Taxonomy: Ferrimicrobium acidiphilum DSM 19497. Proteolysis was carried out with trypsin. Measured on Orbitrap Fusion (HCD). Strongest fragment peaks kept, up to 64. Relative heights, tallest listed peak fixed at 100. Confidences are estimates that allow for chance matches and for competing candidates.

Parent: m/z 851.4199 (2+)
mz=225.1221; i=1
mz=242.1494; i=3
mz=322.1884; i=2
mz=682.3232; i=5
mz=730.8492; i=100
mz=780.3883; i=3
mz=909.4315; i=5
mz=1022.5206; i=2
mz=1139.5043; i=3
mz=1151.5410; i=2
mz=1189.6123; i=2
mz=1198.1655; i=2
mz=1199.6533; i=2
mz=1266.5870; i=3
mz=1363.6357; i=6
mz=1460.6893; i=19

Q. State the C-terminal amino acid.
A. R, that is, arginine.

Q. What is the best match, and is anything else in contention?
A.
* LQPPDELETVEEFR, probability 99%

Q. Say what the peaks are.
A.
  730.85 y12++
  1460.69 y12+
  1363.64 y11+
  909.43 y7+
  682.32 y11++
  780.39 y6+
  242.15 b2+
  1266.59 y10+
  1022.52 y8+
  322.19 y2+
  225.12 b2-NH3+

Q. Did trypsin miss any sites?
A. Count: 0.

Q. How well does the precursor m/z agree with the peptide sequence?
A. Against the calculated m/z of 851.4201, the error is -0.3 ppm.